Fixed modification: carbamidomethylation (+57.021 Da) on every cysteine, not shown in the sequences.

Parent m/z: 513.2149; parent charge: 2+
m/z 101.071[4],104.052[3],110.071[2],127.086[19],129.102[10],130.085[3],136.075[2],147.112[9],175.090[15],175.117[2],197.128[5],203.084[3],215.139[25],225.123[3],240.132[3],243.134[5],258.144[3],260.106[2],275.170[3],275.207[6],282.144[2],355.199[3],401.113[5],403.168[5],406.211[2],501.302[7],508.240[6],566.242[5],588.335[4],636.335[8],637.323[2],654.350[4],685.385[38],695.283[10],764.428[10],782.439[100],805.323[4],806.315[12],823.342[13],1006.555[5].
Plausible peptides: {"AMQECMQK": "99%"}
Mods: only the fixed ones | Theoretical neutral mass: 1024.4140 Da | Precursor error: +1.2 ppm | Share of listed intensity explained: 27% | Observed mass: 1024.415 Da
Assigned peaks:
m/z 101.071[4] (immonium Q),104.052[3] (immonium M),110.071[2] (n/a),127.086[19] (n/a),129.102[10] (y1-H2O),130.085[3] (y1-NH3),136.075[2] (n/a),147.112[9] (y1),175.090[15] (a2),175.117[2] (n/a),197.128[5] (n/a),203.084[3] (b2),215.139[25] (n/a),225.123[3] (n/a),240.132[3] (n/a),243.134[5] (n/a),258.144[3] (y2-NH3),260.106[2] (n/a),275.170[3] (y2),275.207[6] (n/a),282.144[2] (n/a),355.199[3] (n/a),401.113[5] (n/a),403.168[5] (y6-H2O 2+),406.211[2] (y3),501.302[7] (n/a),508.240[6] (n/a),566.242[5] (y4),588.335[4] (n/a),636.335[8] (n/a),637.323[2] (n/a),654.350[4] (n/a),685.385[38] (n/a),695.283[10] (y5),764.428[10] (n/a),782.439[100] (n/a),805.323[4] (n/a),806.315[12] (y6-NH3),823.342[13] (y6),1006.555[5] (n/a).

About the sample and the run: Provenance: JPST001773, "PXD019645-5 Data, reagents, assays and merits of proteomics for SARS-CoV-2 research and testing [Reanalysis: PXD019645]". The peptides result from digestion with trypsin. Acquisition was done on Orbitrap Fusion Lumos.